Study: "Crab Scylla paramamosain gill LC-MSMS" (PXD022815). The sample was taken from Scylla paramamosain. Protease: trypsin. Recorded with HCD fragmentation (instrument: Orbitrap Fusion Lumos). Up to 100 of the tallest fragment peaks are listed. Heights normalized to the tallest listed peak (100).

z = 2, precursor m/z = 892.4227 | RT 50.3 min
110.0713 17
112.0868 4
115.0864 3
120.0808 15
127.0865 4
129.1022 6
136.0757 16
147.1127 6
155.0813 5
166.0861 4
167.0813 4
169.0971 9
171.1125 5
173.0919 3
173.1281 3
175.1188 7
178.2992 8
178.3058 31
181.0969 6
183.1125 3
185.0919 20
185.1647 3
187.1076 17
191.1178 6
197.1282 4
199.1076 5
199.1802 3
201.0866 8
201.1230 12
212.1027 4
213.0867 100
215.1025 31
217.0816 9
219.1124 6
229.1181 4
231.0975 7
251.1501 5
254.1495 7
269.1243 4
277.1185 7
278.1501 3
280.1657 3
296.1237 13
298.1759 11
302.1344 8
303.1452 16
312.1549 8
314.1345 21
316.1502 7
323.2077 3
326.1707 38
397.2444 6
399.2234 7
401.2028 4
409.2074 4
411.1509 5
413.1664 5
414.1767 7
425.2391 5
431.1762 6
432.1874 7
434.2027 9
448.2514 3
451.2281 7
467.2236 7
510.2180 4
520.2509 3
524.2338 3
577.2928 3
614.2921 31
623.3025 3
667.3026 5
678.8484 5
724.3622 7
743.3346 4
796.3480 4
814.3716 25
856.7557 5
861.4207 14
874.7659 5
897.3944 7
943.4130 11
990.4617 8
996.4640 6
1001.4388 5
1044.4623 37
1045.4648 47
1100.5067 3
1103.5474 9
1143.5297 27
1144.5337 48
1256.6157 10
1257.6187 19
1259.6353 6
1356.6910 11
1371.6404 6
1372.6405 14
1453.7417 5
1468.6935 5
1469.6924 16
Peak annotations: 166.0861 is y1; 451.2281 is y3; 614.2921 is y4; 743.3346 is y5; 814.3716 is y6; 943.4130 is y7; 1044.4623 is y8; 1143.5297 is y9; 1256.6157 is y10; 1371.6404 is y11; 1468.6935 is y12; 215.1025 is b2; 316.1502 is b3; 277.1185 is y2-H2O; 434.2027 is y3-NH3; 510.2180 is b5-H2O; 623.3025 is b6-H2O; 187.1076 is a2; 296.1237 is internal-DTP-H2O; 302.1344 is internal-TEA; 314.1345 is internal-DTP; 326.1707 is internal-PDI; 401.2028 is internal-VTEA; 425.2391 is internal-PDIV; 431.1762 is internal-TEAE; 520.2509 is internal-AEYR; 112.0868 is immonium R-NH3; 120.0808 is immonium F; 136.0757 is immonium Y; 1045.4648 is y8 isotope
Ranked matches:
  VDTPDIVTEAEYREF - very strong
Theoretical neutral mass: 1782.8312 Da | Termini: one end was not made by the enzyme